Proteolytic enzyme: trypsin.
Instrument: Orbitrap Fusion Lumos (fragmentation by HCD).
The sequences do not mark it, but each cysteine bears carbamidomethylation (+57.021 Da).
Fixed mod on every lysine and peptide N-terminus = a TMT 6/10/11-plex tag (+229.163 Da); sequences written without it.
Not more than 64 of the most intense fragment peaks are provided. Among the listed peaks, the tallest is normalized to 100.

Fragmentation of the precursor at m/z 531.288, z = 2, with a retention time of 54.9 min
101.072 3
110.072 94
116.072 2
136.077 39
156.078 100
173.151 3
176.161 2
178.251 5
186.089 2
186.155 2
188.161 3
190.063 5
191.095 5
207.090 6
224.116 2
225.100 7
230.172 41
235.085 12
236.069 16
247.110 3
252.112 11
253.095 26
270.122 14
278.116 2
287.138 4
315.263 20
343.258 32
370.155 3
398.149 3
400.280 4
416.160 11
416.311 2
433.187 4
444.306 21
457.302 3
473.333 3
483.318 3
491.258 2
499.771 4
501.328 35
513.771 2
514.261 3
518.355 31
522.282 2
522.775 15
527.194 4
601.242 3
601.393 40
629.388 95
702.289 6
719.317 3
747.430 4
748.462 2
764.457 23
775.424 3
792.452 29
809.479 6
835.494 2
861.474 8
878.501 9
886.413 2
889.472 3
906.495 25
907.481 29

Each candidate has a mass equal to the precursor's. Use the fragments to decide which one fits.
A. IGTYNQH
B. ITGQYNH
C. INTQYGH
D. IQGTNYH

B: ITGQYNH.

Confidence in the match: 99%
Assignments: 101.072 (imm. Q); 110.072 (imm. H); 136.077 (imm. Y); 156.078 (y1); 186.089 (int(GQ)); 230.172 (tag ion); 252.112 (y2-H2O); 253.095 (y2-NH3); 270.122 (y2); 278.116 (int(YN)); 287.138 (int(TGQ)); 315.263 (a1); 343.258 (b1); 416.160 (y3-NH3); 416.311 (a2); 433.187 (y3); 444.306 (b2); 473.333 (a3); 483.318 (b3-H2O); 501.328 (b3); 522.282 (parent-H2O²⁺); 522.775 (parent-NH3²⁺); 601.242 (y5-NH3); 601.393 (a4); 629.388 (b4); 702.289 (y6-NH3); 719.317 (y6); 764.457 (a5); 775.424 (b5-NH3); 792.452 (b5); 878.501 (a6); 889.472 (b6-NH3); 906.495 (b6)